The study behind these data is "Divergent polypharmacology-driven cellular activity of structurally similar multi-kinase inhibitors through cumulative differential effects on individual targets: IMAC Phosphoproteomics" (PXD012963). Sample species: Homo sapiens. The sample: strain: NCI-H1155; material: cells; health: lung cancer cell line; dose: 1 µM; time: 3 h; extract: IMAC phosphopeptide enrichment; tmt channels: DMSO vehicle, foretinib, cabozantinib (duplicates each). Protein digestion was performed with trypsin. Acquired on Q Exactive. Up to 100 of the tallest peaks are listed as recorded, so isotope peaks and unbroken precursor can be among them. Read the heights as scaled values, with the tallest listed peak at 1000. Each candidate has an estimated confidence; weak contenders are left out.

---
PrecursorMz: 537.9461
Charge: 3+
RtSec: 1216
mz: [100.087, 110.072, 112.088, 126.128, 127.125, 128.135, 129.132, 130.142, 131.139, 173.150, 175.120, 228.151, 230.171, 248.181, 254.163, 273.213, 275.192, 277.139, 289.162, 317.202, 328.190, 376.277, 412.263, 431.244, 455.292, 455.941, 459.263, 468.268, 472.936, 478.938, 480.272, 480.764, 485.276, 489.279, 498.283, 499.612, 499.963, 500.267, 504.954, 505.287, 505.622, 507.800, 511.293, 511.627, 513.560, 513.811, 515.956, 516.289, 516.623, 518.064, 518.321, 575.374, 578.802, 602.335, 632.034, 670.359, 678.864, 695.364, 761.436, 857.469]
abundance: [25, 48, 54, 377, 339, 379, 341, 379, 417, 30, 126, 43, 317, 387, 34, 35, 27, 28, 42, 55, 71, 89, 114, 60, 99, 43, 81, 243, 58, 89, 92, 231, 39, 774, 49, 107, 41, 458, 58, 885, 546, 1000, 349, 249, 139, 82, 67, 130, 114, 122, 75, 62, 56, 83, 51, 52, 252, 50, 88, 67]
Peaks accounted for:
376.277 → y1
575.374 → y3
761.436 → y5
507.800 → y7++
317.202 → b1
431.244 → b2
500.267 → b3-H3PO4
505.287 → prec-H3PO4+++
112.088 → Imm-R-NH3
230.171 → cleaved tag
126.128 → tag reporter
127.125 → tag reporter
128.135 → tag reporter
129.132 → tag reporter
130.142 → tag reporter
131.139 → tag reporter
505.622 → prec-H3PO4+++ isotope
Top hit: [TMT6plex]-SNS[Phospho]PRGEAQK[TMT6plex]
Confidence: 99%
Lower-ranked matches: n/a
Calculated mass: 1610.8183 Da
Mass error: -1.2 ppm
Explained intensity: 54%
Cleavages seen: 6 of 9
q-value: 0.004
Protein: Msx2-interacting protein (SPEN, Q96T58)
Species: Homo sapiens